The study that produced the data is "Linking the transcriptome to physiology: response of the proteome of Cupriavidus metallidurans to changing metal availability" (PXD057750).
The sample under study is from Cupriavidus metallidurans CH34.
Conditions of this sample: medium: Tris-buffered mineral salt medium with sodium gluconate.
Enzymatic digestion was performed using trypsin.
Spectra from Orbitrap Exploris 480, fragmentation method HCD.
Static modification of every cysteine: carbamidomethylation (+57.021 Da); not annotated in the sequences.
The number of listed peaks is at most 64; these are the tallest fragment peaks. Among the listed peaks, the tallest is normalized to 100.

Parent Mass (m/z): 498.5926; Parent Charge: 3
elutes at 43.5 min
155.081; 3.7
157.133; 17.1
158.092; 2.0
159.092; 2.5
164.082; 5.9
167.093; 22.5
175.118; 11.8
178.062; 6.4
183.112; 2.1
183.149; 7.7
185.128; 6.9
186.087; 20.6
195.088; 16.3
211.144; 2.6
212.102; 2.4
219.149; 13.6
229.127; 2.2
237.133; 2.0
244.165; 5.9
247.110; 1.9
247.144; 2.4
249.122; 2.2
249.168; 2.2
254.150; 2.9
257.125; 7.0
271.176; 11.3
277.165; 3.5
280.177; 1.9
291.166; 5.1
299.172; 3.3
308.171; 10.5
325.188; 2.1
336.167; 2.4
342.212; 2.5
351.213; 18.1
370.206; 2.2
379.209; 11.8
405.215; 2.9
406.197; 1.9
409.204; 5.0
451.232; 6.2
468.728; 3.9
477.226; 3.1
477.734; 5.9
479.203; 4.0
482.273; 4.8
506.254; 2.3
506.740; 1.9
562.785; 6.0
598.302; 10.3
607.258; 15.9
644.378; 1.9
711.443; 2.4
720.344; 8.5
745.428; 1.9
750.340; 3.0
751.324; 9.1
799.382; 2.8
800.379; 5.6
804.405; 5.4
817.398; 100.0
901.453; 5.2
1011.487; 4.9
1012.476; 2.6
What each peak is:
157.13	AI-CO internal
158.09	a3
167.09	GH-CO internal
175.12	y1
183.15	PI-CO internal
185.13	AI internal
186.09	b3
195.09	GH internal
211.14	PI internal
271.18	a4
299.17	b4
308.17	IGH internal
342.21	a5
370.21	b5
379.21	AIGH internal
409.20	y8++
468.73	y9-H2O++
477.73	y9++
479.20	y4
562.79	y11++
598.30	y12++
607.26	y6
720.34	y7
799.38	y8-H2O
800.38	y8-NH3
817.40	y8
1011.49	y10
Interpretation: GGAIAIGHPIGASGCR (0.99)
Elemental formula: C62H104N22O19S
Calculated monoisotopic mass: 1492.7569 Da
Share of listed intensity explained: 68%
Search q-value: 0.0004
From protein: Acetyl-CoA acetyltransferase (Acetoacetyl-CoA thiolase) (phaA, Q1LNN6)